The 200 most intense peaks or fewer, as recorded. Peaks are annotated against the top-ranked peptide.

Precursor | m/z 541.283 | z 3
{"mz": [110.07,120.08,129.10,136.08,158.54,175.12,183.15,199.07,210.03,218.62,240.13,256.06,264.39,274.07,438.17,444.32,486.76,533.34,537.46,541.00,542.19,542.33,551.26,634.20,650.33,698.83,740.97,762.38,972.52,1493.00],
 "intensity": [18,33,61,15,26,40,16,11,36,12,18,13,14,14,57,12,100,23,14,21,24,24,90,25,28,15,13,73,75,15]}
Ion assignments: imm H = 110.07, y1+ = 175.12, b4+ = 438.17, y8++ = 486.76, b5+ = 551.26, b6+ = 650.33, y6+ = 762.38, y8+ = 972.52
Shortlist:
  HNGEIVPLDDIMLR (confidence 90%)
Mods: none; Matched intensity: 51%; Bonds covered: 5 of 13; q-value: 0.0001; From protein: Magnesium-transporting ATPase, P-type 1 (mgtA, P0ABB9); Position in protein: 483-496; Species: Escherichia coli; Stretches of unproven order: H1-E4, P7-L8, D9-L13

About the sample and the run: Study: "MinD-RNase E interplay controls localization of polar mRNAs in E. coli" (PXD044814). organism=Escherichia coli. Sample details: strain: chi1488 (minicell-producing); material: minicells (cell poles); extract: anti-GFP pull-down of MS2-GFP-bound RNA, on-bead tryptic digest. The proteins had been digested by trypsin. The instrument in this experiment was Q Exactive Plus. Fragment peaks have been charge-reduced to 1+ wherever their charge could be determined.